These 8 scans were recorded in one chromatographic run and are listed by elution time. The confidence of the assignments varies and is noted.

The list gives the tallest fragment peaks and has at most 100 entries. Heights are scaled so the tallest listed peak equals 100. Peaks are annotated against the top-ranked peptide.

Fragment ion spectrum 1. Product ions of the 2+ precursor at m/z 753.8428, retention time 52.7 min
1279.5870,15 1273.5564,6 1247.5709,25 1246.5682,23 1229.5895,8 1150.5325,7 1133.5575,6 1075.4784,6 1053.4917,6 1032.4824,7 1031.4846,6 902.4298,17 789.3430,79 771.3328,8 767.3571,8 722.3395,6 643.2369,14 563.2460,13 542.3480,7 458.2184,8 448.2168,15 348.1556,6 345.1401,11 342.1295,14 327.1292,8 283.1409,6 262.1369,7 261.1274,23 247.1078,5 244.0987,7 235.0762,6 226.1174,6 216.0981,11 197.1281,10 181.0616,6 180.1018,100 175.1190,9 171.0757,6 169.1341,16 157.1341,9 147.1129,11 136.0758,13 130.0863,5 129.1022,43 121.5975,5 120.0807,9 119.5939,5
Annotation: {"147.1129": "y1 +K", "262.1369": "y2 +D", "448.2168": "y3 +W", "563.2460": "y4 +D", "789.3430": "y6 +PE", "902.4298": "y7 +L", "1031.4846": "y8 +E", "1246.5682": "y10 +SQ", "261.1274": "b2 +LM(ox)", "348.1556": "b3 +S", "129.1022": "y1-H2O", "130.0863": "y1-NH3", "771.3328": "y6-H2O", "197.1281": "b2-CH4SO", "327.1292": "SQE-H2O internal", "342.1295": "PED internal", "345.1401": "SQE internal", "643.2369": "PEDWD internal", "1032.4824": "y8 iso1", "1247.5709": "y10 iso1"}
Candidates, best first:
#1 LM(ox)SQELPEDWDK, probability 99%
Organism: Homo sapiens
Observed mass: 1505.671 Da

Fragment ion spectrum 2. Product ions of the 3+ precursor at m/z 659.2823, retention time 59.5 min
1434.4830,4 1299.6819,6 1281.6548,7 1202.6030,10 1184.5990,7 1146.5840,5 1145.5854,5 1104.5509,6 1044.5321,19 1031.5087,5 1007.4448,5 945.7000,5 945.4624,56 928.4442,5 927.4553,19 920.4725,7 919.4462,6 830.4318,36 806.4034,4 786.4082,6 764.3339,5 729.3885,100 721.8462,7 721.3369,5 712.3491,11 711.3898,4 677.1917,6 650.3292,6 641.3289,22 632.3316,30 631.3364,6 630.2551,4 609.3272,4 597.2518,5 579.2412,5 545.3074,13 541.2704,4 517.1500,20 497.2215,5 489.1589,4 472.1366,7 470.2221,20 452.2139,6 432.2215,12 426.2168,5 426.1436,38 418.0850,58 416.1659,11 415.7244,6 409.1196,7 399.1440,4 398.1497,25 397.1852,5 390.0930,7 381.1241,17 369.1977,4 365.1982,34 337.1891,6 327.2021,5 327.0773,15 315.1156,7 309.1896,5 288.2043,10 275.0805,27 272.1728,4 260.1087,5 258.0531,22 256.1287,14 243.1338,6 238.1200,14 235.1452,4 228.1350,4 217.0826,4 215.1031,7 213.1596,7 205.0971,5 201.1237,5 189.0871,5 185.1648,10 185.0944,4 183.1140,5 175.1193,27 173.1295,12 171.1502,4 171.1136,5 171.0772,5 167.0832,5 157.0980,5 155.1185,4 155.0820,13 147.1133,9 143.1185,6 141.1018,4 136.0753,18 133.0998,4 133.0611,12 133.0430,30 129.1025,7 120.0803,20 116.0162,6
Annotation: {"175.1193": "y1 +R", "432.2215": "y3 +QE", "545.3074": "y4 +L", "632.3316": "y5 +S", "729.3885": "y6 +P", "365.1982": "y6++", "830.4318": "y7 +T", "415.7244": "y7++", "945.4624": "y8 +D", "1044.5321": "y9 +V", "1145.5854": "y10 +T", "1202.6030": "y11 +G", "650.3292": "y12++ +P", "258.0531": "b2 +C(cam)N(-nh3)", "418.0850": "b3 +C(cam)", "517.1500": "b4 +V", "677.1917": "b5 +C(cam)", "711.3898": "y6-H2O", "712.3491": "y6-NH3", "927.4553": "y8-H2O", "928.4442": "y8-NH3", "1184.5990": "y11-H2O", "1281.6548": "y12-H2O", "641.3289": "y12-H2O++", "721.3369": "y13-H2O++", "721.8462": "y13-NH3++", "133.0430": "a1", "390.0930": "a3", "489.1589": "a4", "155.0820": "PG internal", "173.1295": "TV-CO internal", "183.1140": "TV-H2O internal", "189.0871": "DT-CO internal", "201.1237": "TV internal", "215.1031": "VD internal", "217.0826": "DT internal", "238.1200": "PGT-H2O internal", "256.1287": "PGT internal", "260.1087": "C(cam)V internal", "470.2221": "PGTVD internal", "1146.5840": "y10 iso1"}
Candidates, best first:
#1 C(cam)N(-nh3)C(cam)VC(cam)PGTVDTPSLQER, probability 75%
Observed mass: 1974.825 Da

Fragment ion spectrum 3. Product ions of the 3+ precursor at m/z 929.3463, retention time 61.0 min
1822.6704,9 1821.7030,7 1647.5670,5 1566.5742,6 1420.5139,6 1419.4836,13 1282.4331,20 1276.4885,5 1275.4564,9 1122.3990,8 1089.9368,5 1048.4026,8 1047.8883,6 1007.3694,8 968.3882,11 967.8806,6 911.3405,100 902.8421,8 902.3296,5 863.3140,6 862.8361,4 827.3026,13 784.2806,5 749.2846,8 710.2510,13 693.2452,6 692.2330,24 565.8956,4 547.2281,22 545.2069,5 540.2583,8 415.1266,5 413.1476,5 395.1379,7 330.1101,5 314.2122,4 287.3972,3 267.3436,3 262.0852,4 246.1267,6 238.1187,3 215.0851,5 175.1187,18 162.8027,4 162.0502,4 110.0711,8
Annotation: {"175.1187": "y1 +R", "547.2281": "y4 +C(cam)PD", "749.2846": "y6 +SD", "1007.3694": "y8 +EE", "1122.3990": "y9 +D", "1282.4331": "y10 +C(cam)", "1419.4836": "y11 +H", "710.2510": "y11++", "1566.5742": "y12 +F", "827.3026": "y13++ +S", "1821.7030": "y15 +PA", "911.3405": "y15++", "967.8806": "y16++ +I", "1047.8883": "y17++ +C(cam)", "330.1101": "b3 +C(pyrocam)VS", "545.2069": "b5 +TN", "692.2330": "b6 +M(ox)", "902.3296": "y15-H2O++", "902.8421": "y15-NH3++", "413.1476": "b4-H2O", "215.0851": "a2", "262.0852": "NM(ox) internal", "540.2583": "PASFH internal", "110.0711": "H immonium", "968.3882": "y16++ iso1"}
Candidates, best first:
#1 C(pyrocam)VSTNM(ox)C(cam)IPASFHC(cam)DEESDC(cam)PDR, probability 70%
Observed mass: 2785.017 Da

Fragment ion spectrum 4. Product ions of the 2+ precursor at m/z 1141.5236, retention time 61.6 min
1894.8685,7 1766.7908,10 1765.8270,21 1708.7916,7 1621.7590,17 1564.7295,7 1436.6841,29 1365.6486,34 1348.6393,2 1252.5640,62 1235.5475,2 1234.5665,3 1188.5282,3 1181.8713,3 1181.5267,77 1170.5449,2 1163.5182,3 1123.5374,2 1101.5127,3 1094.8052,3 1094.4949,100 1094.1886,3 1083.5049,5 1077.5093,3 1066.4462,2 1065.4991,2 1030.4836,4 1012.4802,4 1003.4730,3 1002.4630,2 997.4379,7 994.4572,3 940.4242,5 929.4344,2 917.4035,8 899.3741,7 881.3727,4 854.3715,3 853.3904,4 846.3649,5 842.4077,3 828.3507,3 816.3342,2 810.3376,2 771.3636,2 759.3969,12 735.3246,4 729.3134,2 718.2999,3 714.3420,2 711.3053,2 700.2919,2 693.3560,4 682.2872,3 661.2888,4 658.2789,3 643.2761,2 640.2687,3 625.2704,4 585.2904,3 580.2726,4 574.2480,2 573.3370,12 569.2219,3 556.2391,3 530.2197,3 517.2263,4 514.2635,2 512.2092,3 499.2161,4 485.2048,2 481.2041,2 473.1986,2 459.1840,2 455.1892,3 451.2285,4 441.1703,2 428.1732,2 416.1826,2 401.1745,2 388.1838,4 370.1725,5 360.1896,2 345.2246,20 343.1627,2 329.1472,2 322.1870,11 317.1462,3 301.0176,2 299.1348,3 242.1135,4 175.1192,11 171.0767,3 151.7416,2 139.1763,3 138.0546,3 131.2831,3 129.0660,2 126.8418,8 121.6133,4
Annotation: no assignments
Candidates, best first: no confident match
Observed mass: 2281.033 Da

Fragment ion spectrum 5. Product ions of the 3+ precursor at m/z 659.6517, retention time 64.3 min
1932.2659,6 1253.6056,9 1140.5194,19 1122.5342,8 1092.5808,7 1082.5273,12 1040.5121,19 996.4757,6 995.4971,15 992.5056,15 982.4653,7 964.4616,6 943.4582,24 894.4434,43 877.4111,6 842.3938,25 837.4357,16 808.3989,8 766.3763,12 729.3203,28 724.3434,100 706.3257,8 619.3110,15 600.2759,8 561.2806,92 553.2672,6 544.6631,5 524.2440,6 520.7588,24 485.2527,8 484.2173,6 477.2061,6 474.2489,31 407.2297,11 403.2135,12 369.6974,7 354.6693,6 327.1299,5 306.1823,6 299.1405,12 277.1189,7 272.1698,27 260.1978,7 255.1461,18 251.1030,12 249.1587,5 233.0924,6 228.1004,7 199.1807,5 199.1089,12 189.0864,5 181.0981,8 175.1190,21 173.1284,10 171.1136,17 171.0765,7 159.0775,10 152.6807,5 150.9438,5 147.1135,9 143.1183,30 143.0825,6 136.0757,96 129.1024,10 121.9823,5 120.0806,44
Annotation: {"175.1190": "y1 +R", "272.1698": "y2 +P", "403.2135": "y3 +M", "474.2489": "y4 +A", "561.2806": "y5 +S", "724.3434": "y6 +Y", "837.4357": "y7 +L", "894.4434": "y8 +G", "995.4971": "y9 +T", "1082.5273": "y10 +S", "524.2440": "y14+++", "306.1823": "b2 +YK(me)", "407.2297": "b3 +T", "619.3110": "b5 +PD", "766.3763": "b6 +F", "1140.5194": "b10", "1253.6056": "b11 +L", "255.1461": "y2-NH3", "706.3257": "y6-H2O", "877.4111": "b7-H2O", "143.1183": "GL-CO internal", "159.0775": "TG internal", "171.0765": "ST-H2O internal", "171.1136": "GL internal", "181.0981": "TP-H2O internal", "189.0864": "ST internal", "199.1089": "TP internal", "233.0924": "YS-H2O internal", "251.1030": "YS internal", "277.1189": "FE internal", "120.0806": "F immonium", "136.0757": "Y immonium"}
Candidates, best first:
#1 YK(me)TPDFESTGLYSAMPR, probability 85%
Organism: Homo sapiens
Observed mass: 1975.933 Da

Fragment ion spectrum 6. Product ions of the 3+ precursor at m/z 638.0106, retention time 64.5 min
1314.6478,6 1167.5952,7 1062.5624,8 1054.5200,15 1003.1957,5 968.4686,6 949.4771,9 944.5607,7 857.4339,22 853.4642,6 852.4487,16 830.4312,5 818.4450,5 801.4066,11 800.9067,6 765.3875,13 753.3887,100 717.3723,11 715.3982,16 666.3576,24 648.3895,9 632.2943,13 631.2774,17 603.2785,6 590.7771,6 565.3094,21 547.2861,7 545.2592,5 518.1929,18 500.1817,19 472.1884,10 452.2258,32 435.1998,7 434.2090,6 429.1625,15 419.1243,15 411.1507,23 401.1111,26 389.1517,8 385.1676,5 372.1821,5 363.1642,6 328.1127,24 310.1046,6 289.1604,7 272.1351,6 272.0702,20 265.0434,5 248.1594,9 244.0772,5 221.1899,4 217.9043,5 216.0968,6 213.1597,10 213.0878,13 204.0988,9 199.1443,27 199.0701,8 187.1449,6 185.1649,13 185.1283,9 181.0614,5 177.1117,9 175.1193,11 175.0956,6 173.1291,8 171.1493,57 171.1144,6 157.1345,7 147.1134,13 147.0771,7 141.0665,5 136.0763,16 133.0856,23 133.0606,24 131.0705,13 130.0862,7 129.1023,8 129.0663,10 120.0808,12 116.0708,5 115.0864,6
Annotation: {"147.1134": "y1 +K", "248.1594": "y2 +T", "715.3982": "y6", "830.4312": "y7 +D", "1054.5200": "y9 +SH", "1167.5952": "y10 +L", "1314.6478": "y11 +F", "765.3875": "y13++ +SQ", "800.9067": "y14++ +A", "857.4339": "y15++ +L", "199.1443": "b2 +VV", "129.1023": "y1-H2O", "130.0862": "y1-NH3", "116.0708": "y2-NH3++", "949.4771": "y8-H2O", "171.1493": "a2", "363.1642": "SQF internal", "120.0808": "F immonium"}
Candidates, best first:
#1 VVLASQFLSHDPEQLTK, probability 99%
Organism: Homo sapiens
Observed mass: 1911.010 Da

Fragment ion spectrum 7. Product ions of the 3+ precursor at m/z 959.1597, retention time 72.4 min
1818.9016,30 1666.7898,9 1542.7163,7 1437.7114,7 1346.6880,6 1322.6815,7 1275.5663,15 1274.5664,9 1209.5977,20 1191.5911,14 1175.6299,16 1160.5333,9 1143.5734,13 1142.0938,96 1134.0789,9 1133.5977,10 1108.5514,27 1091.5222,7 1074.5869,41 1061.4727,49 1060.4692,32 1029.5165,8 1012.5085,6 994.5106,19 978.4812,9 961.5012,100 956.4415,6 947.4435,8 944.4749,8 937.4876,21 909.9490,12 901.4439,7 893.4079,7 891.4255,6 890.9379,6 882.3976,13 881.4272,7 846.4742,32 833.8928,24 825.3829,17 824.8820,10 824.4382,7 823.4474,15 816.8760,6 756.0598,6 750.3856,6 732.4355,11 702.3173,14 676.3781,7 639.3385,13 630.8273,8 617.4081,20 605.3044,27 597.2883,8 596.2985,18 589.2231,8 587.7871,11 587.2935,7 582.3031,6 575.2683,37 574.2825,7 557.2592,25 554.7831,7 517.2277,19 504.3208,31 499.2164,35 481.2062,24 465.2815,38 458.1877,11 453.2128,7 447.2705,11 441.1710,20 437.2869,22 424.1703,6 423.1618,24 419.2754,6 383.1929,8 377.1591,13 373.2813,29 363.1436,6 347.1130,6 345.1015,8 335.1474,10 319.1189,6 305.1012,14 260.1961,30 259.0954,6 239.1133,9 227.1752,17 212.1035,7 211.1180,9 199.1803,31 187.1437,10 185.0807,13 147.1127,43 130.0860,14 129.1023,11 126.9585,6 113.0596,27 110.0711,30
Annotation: no assignments
Candidates, best first: no reliable match
Observed mass: 2874.457 Da

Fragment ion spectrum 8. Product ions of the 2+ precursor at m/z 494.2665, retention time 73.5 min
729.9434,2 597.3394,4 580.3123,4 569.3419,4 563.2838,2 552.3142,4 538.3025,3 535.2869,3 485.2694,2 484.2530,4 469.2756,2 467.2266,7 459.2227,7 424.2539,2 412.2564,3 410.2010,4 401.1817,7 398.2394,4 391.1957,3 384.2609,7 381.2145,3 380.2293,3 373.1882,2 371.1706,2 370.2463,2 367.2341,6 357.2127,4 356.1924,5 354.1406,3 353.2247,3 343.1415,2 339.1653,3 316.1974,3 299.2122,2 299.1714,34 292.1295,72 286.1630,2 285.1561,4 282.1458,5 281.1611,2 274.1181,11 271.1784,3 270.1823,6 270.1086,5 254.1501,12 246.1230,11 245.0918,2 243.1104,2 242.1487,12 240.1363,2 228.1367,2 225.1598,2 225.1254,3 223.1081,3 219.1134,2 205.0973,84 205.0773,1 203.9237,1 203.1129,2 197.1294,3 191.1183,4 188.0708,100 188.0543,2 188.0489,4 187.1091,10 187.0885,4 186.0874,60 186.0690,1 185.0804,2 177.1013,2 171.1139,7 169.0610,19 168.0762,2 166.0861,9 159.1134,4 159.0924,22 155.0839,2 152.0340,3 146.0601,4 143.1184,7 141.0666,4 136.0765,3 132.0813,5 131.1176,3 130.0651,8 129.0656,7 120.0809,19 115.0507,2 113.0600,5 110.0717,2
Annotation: {"205.0973": "y1 +W", "292.1295": "y2 +S", "391.1957": "y3 +V", "186.0874": "b2 +GQ", "299.1714": "b3 +L", "484.2530": "b5 +QG", "597.3394": "b6 +I", "187.0885": "y1-H2O", "274.1181": "y2-H2O", "373.1882": "y3-H2O", "168.0762": "b2-H2O", "169.0610": "b2-NH3", "281.1611": "b3-H2O", "282.1458": "b3-NH3", "410.2010": "b4-NH3", "467.2266": "b5-NH3", "580.3123": "b6-NH3", "271.1784": "a3", "569.3419": "a6", "143.1184": "GI-CO internal", "159.1134": "VS-CO internal", "171.1139": "GI internal", "187.1091": "VS internal", "242.1487": "QL internal", "270.1823": "GIV internal", "357.2127": "GIVS internal", "398.2394": "QGIV internal", "412.2564": "LQGI internal", "159.0924": "W immonium"}
Candidates, best first:
#1 GQLQGIVSW, probability 80%
#2 GQLQGLVSW, probability 15%
The I/L forms fit the peaks equally well.
Observed mass: 986.518 Da

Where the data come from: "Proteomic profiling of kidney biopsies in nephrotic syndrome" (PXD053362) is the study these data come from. The sample derives from Homo sapiens. Kidney biopsies from children and adults with idiopathic nephrotic syndrome, classified as minimal change disease or focal segmental glomerulosclerosis across three age groups, were laser-microdissected into glomeruli and tubulointerstitium and analysed by label-free proteomics. The aim was to find proteomic patterns related to histological pattern and age. Conditions of this sample: material: laser-microdissected kidney biopsy tissue (FFPE); clinical group: idiopathic nephrotic syndrome. The enzyme used for digestion was trypsin. Fragmentation by HCD; spectra measured on Orbitrap Exploris 480.